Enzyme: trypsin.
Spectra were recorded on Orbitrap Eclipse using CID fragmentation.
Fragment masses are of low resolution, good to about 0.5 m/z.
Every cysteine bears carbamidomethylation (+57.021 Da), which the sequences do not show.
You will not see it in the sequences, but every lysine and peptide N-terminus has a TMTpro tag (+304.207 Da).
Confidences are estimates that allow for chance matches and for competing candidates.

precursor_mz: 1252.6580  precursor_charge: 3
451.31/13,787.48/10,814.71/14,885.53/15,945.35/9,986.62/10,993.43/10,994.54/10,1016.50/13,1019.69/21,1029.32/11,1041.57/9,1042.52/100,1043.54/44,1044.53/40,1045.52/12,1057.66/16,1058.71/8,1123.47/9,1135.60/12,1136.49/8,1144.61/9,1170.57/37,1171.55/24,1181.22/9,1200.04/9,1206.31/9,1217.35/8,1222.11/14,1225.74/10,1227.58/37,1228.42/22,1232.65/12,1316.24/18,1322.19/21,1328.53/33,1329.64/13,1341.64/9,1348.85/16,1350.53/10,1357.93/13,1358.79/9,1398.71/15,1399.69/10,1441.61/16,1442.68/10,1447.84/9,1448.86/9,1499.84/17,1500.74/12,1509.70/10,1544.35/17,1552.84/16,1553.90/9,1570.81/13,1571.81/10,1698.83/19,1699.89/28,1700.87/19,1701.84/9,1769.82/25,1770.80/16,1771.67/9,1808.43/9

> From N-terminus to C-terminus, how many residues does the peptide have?
32 residues long.

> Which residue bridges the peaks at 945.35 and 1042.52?
Subtraction gives 97.17, which matches the residue mass of proline (P) (97.05).

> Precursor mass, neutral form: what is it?
Take the m/z, subtract 1.00728, multiply what remains by 3, and you get 3754.952 Da.

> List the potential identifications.
SNPAIQAAIDLTAGAAGGTACVLTGQPFDTMK
Est. probability: 99%
Runners-up: -

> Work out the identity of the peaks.
451.31 -> y1, 787.48 -> b5, 885.53 -> b16++, 945.35 -> y5, 986.62 -> b7, 1019.69 -> b20-H2O++, 1029.32 -> y17++, 1042.52 -> y6, 1043.54 -> y6 M+1, 1057.66 -> b8, 1058.71 -> b8 M+1, 1170.57 -> y7 or b9, 1227.58 -> y8, 1228.42 -> y8 M+1, 1328.53 -> y9, 1329.64 -> y9 M+1, 1348.85 -> b26-H2O++, 1350.53 -> y24++, 1357.93 -> b26++, 1398.71 -> b11, 1399.69 -> b11 M+1, 1441.61 -> y10, 1442.68 -> y10 M+1, 1499.84 -> b12, 1500.74 -> b12 M+1, 1552.84 -> b13-H2O, 1553.90 -> b13-H2O M+1, 1570.81 -> b13, 1571.81 -> b13 M+1, 1698.83 -> b15, 1769.82 -> b16, 1770.80 -> b16 M+1

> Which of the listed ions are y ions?
y1, y5, y6, y8, y9, y10, y17 and y24.

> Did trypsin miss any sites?
Missed sites: 0.